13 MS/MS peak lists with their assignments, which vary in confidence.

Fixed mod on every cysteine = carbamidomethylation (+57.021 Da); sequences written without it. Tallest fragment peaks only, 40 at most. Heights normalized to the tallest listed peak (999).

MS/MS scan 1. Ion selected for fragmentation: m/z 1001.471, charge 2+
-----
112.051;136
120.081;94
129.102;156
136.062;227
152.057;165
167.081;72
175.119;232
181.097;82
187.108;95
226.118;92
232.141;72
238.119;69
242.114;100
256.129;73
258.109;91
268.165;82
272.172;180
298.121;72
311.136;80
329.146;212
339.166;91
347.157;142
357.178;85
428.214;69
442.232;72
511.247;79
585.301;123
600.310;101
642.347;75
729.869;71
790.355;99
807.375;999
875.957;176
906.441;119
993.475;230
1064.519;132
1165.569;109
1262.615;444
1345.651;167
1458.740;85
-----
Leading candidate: VSSTALT[+79.9663]PTASVPSNNYGR
Assignment confidence: 99%
Modifications: phosphorylation on T7
Monoisotopic mass: 2000.9204 Da
Assignments: 807.375 y7 | 1262.615 y12 | 175.119 y1 | 993.475 y9 | 1345.651 y13-H3PO4 | 347.157 SSTA internal | 1064.519 y10 | 906.441 y8 | 1165.569 y11 | 790.355 y7-NH3 | 187.108 b2 | 357.178 b4-H2O | 1458.740 y14-H3PO4 | 642.347 b7-H3PO4 | 256.129 b3-H2O | 232.141 y2 | 729.869 y14-H3PO4++ | 428.214 b5-H2O

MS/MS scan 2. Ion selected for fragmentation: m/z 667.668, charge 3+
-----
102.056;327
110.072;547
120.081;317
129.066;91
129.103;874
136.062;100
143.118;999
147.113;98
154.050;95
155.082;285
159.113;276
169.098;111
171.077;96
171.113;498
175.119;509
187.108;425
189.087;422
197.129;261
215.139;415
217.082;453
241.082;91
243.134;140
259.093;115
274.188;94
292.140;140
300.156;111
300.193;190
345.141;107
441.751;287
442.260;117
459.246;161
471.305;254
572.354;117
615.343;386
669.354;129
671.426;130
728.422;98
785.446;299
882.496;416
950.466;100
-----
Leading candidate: no peptide assigned

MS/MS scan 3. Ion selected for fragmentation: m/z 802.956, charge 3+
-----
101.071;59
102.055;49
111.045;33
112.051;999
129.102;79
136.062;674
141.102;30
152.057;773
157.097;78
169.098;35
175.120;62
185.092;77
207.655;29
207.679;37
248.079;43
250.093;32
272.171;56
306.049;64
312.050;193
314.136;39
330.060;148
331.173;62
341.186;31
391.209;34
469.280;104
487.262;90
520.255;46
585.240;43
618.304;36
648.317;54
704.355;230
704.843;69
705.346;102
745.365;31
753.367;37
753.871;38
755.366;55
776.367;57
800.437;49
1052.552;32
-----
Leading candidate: no reliable match

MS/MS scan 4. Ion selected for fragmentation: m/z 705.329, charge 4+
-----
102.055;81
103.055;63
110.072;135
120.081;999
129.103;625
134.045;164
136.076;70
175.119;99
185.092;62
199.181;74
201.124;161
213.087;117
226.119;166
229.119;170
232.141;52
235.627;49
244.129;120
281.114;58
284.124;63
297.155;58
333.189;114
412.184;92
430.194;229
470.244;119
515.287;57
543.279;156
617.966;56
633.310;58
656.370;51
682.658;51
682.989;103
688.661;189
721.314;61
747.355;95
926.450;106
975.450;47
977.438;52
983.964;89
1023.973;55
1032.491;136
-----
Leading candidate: unidentified

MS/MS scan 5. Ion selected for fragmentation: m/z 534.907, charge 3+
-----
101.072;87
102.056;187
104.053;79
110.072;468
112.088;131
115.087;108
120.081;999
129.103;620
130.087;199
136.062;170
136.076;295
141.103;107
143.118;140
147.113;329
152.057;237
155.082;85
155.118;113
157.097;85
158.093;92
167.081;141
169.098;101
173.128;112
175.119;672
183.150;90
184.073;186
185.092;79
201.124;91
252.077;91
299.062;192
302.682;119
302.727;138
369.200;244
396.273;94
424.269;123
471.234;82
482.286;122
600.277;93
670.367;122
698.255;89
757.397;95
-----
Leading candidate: not identified

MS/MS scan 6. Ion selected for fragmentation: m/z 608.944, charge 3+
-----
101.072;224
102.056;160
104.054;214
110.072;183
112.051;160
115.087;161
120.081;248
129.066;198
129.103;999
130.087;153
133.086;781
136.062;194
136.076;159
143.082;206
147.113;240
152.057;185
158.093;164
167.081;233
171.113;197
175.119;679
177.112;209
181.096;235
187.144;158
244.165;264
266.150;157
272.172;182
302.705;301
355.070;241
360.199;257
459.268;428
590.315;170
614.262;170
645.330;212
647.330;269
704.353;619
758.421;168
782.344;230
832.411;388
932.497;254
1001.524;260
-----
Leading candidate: SMTNT[+79.9663]PPALGAGGMVNAR
Assignment confidence: 75%
Alternatives: S[+79.9663]MTNTPPALGAGGMVNAR - 20%; SMT[+79.9663]NTPPALGAGGMVNAR - 5%
Assignments for the first candidate: 175.119 y1 | 704.353 y7 | 459.268 y4 | 832.411 y9 | 647.330 y6 | 360.199 y3 | 782.344 b8-H3PO4 | 104.054 immonium M | 614.262 b6-H3PO4 | 590.315 y5 | 158.093 y1-NH3 | 266.150 PPA internal

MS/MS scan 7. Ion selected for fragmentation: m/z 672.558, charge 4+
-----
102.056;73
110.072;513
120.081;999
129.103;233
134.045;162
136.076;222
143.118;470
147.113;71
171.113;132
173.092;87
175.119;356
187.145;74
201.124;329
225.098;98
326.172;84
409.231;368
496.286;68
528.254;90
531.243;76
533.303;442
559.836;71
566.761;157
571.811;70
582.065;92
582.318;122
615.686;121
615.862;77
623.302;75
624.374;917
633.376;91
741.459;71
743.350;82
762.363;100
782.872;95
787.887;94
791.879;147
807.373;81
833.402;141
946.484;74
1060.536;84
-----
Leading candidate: no confident match

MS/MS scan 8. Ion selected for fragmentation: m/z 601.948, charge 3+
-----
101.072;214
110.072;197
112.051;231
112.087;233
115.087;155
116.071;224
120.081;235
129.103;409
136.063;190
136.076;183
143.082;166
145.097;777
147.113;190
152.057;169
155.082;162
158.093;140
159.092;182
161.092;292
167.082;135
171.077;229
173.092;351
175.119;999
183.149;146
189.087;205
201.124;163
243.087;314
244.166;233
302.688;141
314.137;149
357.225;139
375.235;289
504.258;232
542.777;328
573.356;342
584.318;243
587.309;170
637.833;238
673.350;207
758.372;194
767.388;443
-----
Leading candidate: no reliable match

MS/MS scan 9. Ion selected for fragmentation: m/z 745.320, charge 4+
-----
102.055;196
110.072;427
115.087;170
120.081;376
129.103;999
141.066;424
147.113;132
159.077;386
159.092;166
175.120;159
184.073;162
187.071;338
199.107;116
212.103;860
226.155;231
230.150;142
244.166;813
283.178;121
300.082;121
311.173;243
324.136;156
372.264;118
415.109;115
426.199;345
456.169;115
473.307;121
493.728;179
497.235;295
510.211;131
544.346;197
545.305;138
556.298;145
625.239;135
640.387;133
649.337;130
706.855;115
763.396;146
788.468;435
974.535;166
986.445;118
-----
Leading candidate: ADPNVDADS[+79.9663]DDEQLDWHADPFATKPK selected as M+1
Assignment confidence: 99%
Modifications: phosphorylation on S9
Monoisotopic mass: 2976.2451 Da
Assignments: 129.103 y1-H2O | 212.103 PN internal | 244.166 y2 | 788.468 y7 | 110.072 immonium H | 159.077 a2 | 120.081 immonium F | 426.199 DPNV internal | 187.071 b2 | 497.235 b5 | 311.173 PNV internal | 226.155 y2-H2O | 544.346 y5 | 102.055 immonium E | 974.535 y9 | 159.092 immonium W | 324.136 HAD internal | 763.396 y13++ | 556.298 y10++ | 230.150 TK internal | 545.305 PFATK internal | 147.113 y1 | 510.211 DWHA internal | 649.337 y11++ | 473.307 y4 | 372.264 y3 | 706.855 y12++

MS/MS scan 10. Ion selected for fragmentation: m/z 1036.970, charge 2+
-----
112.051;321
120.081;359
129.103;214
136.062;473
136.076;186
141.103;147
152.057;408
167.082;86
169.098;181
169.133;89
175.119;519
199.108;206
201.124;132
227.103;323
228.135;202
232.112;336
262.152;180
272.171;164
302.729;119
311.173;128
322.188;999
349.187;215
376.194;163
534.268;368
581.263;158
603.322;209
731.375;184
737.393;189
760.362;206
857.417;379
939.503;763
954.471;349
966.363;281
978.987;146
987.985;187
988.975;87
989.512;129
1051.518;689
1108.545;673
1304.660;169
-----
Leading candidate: LNSSAES[+79.9663]PVGPPPPEPDFR
Assignment confidence: 85%
Alternatives: LNSS[+79.9663]AESPVGPPPPEPDFR - 10%; LNS[+79.9663]SAESPVGPPPPEPDFR - 5%
Modifications: phosphorylation on S7
Monoisotopic mass: 2071.9252 Da
Assignments for the first candidate: 322.188 y2 | 1051.518 y9 | 1108.545 y10 | 175.119 y1 | 857.417 y7 | 534.268 y4 | 120.081 immonium F | 954.471 y8 | 227.103 PE internal | 349.187 GPPP internal | 760.362 y6 | 199.108 PE-CO internal | 228.135 b2 | 987.985 precursor-H3PO4++ | 1304.660 y12

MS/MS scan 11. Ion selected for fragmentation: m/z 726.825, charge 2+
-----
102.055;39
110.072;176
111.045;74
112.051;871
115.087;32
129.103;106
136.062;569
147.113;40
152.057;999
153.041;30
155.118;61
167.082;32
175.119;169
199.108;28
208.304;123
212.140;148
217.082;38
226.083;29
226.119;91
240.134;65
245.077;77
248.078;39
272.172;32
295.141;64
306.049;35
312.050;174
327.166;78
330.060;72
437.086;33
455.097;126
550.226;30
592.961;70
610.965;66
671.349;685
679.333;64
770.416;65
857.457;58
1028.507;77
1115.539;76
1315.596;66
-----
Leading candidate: no confident match

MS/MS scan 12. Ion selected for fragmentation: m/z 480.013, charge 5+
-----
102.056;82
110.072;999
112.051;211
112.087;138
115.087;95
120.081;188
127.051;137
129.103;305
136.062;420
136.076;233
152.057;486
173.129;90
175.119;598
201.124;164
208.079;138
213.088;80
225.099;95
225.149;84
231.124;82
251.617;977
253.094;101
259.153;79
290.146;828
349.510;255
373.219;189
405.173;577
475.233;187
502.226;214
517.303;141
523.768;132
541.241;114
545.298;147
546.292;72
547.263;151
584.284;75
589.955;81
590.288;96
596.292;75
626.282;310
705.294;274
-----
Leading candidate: unassigned

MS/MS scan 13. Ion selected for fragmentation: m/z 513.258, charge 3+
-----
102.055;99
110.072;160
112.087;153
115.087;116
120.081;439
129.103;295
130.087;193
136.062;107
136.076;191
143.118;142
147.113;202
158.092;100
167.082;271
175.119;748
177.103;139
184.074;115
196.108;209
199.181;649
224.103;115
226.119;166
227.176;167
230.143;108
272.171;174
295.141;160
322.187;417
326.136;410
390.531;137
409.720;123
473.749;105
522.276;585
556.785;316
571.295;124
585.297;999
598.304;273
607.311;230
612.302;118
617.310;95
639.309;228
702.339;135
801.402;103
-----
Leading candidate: ILTS[+79.9663]PQVMEAGRR
Assignment confidence: 98%
Modifications: phosphorylation on S4
Monoisotopic mass: 1536.7484 Da
Assignments: 175.119 y1 | 199.181 a2 | 522.276 y9++ | 556.785 y10-H3PO4++ | 607.311 y11-H3PO4++ | 227.176 b2 | 112.087 immonium R-NH3 | 571.295 y5-NH3 | 409.720 y7++ | 230.143 y4++ | 473.749 y8++ | 158.092 y1-NH3 | 102.055 immonium E

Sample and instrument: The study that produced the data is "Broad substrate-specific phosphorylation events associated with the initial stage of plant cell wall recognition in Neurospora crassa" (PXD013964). Origin (species): Neurospora crassa. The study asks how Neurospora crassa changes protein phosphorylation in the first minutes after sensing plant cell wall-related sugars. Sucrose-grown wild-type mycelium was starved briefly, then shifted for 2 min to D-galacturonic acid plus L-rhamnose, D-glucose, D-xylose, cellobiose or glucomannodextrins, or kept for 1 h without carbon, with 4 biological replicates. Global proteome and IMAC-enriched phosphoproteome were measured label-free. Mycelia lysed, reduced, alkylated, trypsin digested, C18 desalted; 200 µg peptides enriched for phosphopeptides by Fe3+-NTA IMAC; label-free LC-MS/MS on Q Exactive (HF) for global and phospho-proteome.